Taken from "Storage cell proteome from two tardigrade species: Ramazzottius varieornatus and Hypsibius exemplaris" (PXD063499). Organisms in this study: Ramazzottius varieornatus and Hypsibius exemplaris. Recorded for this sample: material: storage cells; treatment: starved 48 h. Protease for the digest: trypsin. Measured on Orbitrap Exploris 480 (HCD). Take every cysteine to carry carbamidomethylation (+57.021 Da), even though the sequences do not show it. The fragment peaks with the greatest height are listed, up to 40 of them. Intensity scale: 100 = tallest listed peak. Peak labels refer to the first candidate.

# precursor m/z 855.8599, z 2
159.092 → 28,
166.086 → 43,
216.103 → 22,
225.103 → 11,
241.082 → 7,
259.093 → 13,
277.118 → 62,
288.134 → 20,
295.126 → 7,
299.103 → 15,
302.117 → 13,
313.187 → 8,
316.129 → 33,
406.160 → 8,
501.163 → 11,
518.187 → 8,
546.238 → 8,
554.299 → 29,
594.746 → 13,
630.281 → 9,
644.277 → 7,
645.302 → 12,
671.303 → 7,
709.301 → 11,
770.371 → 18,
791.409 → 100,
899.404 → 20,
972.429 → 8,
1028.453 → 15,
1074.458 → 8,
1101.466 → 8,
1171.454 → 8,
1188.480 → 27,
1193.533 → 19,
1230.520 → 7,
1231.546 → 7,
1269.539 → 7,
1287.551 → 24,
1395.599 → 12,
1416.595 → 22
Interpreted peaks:
159.092 → imm W
166.086 → y1
241.082 → internal EE-H2O
259.093 → internal EE
277.118 → y2-H2O
288.134 → a2
295.126 → y2
313.187 → internal PSK
316.129 → b2
406.160 → y3-H2O
518.187 → b4
594.746 → b10++
644.277 → b11++
671.303 → internal PSKDEN
1171.454 → b10-NH3
1188.480 → b10
1193.533 → y10
1269.539 → b11-H2O
1287.551 → b11
1395.599 → y12
1416.595 → b12
Candidates, best first:
1. WESDPSKDENVEEF	firm
PTMs: none; Chemical formula: C74H103N17O30; Theoretical neutral mass: 1709.7057 Da; Mass error: -0.2 ppm; Share of listed intensity explained: 54%; Bonds covered: 6 of 13; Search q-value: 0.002; From protein: Secretory-abundant heat soluble protein 2 (SAHS2, J7MAN2); Residues: 40-53; Taxon: Ramazzottius varieornatus; Neutral mass: 1709.705 Da